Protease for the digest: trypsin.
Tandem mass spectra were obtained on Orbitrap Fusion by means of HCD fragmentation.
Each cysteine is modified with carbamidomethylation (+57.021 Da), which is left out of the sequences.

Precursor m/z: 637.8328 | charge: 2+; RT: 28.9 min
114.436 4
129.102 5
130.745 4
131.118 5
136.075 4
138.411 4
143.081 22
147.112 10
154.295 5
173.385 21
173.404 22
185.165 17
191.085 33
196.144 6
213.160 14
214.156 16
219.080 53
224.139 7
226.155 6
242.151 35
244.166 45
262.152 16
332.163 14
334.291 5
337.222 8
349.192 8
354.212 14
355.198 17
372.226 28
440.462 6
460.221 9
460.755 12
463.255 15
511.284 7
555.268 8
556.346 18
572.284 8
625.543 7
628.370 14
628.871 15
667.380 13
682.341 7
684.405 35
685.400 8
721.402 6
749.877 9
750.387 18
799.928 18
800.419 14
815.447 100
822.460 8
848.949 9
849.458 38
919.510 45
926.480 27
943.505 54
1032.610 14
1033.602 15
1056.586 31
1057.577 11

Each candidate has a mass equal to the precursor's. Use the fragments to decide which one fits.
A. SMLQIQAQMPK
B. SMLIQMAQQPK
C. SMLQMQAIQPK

It's C: SMLQMQAIQPK. Per candidate, the matched b and y ions number 8 for A, 7 for B and 11 for C.

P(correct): 99%
Ion assignments: 129.102: y1-H2O, 147.112: y1, 191.085: a2, 214.156: internal-LQ-CO, 219.080: b2, 226.155: y2-H2O, 242.151: internal-LQ, 244.166: y2, 332.163: b3, 354.212: y3-H2O, 355.198: y3-NH3, 372.226: y3, 460.221: b4, 556.346: y5, 667.380: y6-NH3, 684.405: y6, 815.447: y7, 926.480: y8-NH3, 943.505: y8, 1056.586: y9